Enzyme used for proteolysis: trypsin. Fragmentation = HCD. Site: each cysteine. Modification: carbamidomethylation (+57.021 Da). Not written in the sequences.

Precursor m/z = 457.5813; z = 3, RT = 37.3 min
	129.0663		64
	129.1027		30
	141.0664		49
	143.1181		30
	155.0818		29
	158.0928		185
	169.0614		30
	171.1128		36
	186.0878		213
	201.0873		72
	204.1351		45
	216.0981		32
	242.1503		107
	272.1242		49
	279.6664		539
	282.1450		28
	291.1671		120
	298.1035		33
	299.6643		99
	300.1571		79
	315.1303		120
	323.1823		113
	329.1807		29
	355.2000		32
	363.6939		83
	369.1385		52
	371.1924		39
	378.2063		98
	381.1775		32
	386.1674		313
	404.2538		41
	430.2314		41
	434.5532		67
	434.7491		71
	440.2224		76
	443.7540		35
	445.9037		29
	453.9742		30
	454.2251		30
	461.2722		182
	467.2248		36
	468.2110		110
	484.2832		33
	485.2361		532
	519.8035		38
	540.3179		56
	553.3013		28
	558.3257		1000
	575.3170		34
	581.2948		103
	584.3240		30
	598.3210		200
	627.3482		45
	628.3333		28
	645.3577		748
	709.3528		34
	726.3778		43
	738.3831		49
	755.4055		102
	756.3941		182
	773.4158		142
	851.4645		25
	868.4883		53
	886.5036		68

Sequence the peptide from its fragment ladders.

The precursor appears at m/z 457.5813 with charge 3+; its neutral mass is 1369.722 Da.

y series, C-terminal end first, starting from the mass of water plus a proton (19.018):
y2 204.1351: +185.1173 = a mass that would fit G + K
y3 291.1671: +87.0320 = S
y4 404.2538: +113.0867 = L/I
y5 461.2722: +57.0184 = G
y6 558.3257: +97.0535 = P
y7 645.3577: +87.0320 = S
y8 773.4158: +128.0581 = Q
y9 886.5036: +113.0878 = L/I
Last y -> MH+ (whole peptide): 484.23 = an unresolved gap

b series read N-terminus first; origin at a proton (1.007):
b2 186.0878: +185.0805 = a mass that would fit A + N, or G + Q
b3 315.1303: +129.0425 = E
b4 386.1674: +71.0371 = A
b5 485.2361: +99.0687 = V
b6 598.3210: +113.0849 = L/I
b7 726.3778: +128.0568 = Q

That gives (185.0805 Da)EAVLQSPGLS(185.1173 Da); these steps do not settle the rest. Each L may be isoleucine.

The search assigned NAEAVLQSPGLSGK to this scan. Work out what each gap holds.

NA accounts for the 185.0805 gap (calc. 185.080).
GK accounts for the 185.1173 gap (calc. 185.116).
The whole peptide comes to 1369.720 Da, against 1369.722 measured.

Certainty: 99%
What each peak is: 129.10 = y1-H2O, 143.12 = internal AV-CO, 155.08 = internal PG, 158.09 = a2, 169.06 = b2-NH3, 171.11 = internal AV, 186.09 = b2, 201.09 = internal AE, 204.14 = y2, 216.10 = internal QS, 242.15 = internal LQ, 272.12 = internal AEA, 279.67 = y6^2, 282.15 = internal EAV-H2O, 291.17 = y3, 298.10 = b3-NH3, 300.16 = internal EAV, 315.13 = b3, 323.18 = y7^2, 329.18 = internal LQS, 355.20 = internal SPGL, 369.14 = b4-NH3, 371.19 = internal AEAV, 378.21 = y8-H2O^2, 386.17 = b4, 404.25 = y4, 434.75 = y9-H2O^2, 443.75 = y9^2, 461.27 = y5, 467.22 = b5-H2O, 468.21 = b5-NH3, 484.28 = y10-H2O^2, 485.24 = b5, 519.80 = y11-H2O^2, 540.32 = y6-H2O, 558.33 = y6, 581.29 = b6-NH3, 584.32 = y12-H2O^2, 598.32 = b6, 627.35 = y7-H2O, 628.33 = y7-NH3, 645.36 = y7, 709.35 = b7-NH3, 726.38 = b7, 755.41 = y8-H2O, 756.39 = y8-NH3, 773.42 = y8, 868.49 = y9-H2O, 886.50 = y9